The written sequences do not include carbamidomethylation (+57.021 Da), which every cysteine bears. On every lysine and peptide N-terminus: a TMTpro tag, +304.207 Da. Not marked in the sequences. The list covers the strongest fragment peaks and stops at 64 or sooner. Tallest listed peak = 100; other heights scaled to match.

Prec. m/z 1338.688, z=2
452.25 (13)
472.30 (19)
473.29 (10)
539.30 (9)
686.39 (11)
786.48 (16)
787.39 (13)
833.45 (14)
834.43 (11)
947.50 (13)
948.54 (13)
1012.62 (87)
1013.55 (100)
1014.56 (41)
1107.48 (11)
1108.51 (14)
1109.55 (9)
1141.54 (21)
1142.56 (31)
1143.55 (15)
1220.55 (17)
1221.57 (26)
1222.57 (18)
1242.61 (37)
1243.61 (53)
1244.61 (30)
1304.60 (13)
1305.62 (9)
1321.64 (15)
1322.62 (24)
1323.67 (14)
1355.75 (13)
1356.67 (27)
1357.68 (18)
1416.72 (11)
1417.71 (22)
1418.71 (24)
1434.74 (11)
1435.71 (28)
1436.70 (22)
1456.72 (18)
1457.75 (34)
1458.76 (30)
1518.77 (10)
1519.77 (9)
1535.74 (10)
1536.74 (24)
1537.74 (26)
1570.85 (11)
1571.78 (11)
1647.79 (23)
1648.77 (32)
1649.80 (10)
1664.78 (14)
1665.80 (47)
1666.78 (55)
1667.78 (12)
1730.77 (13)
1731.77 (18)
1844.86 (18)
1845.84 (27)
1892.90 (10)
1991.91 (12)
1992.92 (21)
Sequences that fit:
#1 FSFFNCLTLTEPEAGADLLAR: 99%
PTMs: only the fixed ones
Theoretical neutral mass: 2675.3590 Da
Share of listed intensity explained: 34%
Protein: Acetyltransferase, GNAT family (KY5_6454, A0A291QIQ7)
Position in protein: 46-66
Species: Streptomyces formicae
Precursor neutral mass: 2675.361 Da
Order not shown by the fragments: P12-E13, A14-D17, L18-R21
Peak identities: 452.25 [b1], 472.30 [y4], 539.30 [b2], 686.39 [b3], 786.48 [y8], 833.45 [b4], 947.50 [b5], 1012.62 [y10], 1107.48 [b6], 1141.54 [y11], 1220.55 [b7], 1242.61 [y12], 1304.60 [b8-NH3], 1305.62 [b8-NH3 isotope], 1321.64 [b8], 1355.75 [y13], 1416.72 [b9-H2O], 1417.71 [b9-NH3], 1418.71 [b9-NH3 isotope], 1434.74 [b9], 1456.72 [y14], 1518.77 [b10-NH3], 1519.77 [b10-NH3 isotope], 1535.74 [b10], 1647.79 [b11-NH3], 1664.78 [b11]

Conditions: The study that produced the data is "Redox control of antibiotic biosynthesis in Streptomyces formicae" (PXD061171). The origin of the sample is Streptomyces formicae. Sample conditions: material: whole-cell biomass; medium: SFM agar; time: 5 days growth. The sample was digested using trypsin. Fragment spectra were generated by CID and measured on Orbitrap Eclipse. Fragments were measured at unit resolution, so match them within 0.5 m/z.